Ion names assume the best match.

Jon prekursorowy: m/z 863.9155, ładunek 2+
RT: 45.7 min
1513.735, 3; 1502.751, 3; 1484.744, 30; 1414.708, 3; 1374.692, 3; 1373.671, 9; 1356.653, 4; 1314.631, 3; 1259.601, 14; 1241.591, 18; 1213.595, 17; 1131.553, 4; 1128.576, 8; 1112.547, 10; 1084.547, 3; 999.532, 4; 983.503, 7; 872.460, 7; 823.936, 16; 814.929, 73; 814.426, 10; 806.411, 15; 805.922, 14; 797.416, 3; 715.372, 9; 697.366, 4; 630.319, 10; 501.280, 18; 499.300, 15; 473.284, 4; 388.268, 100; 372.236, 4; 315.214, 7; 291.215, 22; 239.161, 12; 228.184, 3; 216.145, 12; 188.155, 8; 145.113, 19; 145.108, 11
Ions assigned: intact tag at 145.108 | b1 at 216.145 | y1 at 291.215 | b2 at 315.214 | b3 at 372.236 | y2 at 388.268 | a4 at 473.284 | y3-H2O at 499.300 | b4 at 501.280 | b5 at 630.319 | y5-H3PO4 at 715.372 | precursor-H3PO4(2+) at 814.929 | b8-H3PO4 at 983.503 | y7-H3PO4 at 999.532 | b9-H3PO4 at 1112.547 | y8-H3PO4 at 1128.576 | b10-H3PO4 at 1241.591 | y10-H3PO4 at 1314.631
Hits:
- [iTRAQ4plex]-AVGEEQRS[Phospho]EEPK[iTRAQ4plex] (99%)
Modifications: an iTRAQ 4-plex tag on the N-terminus, phosphorylation on S8 and an iTRAQ 4-plex tag on K12 | Chemical formula: C63[13C]6H116N19[15N]2O28P | Backbone bonds with an ion: 7 of 11 | Measured neutral mass: 1725.816 Da | Order not fixed by the main ion series: Q6-E10

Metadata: The sample was sourced from Mus musculus. The sample was digested using trypsin. Source instrument: Q Exactive.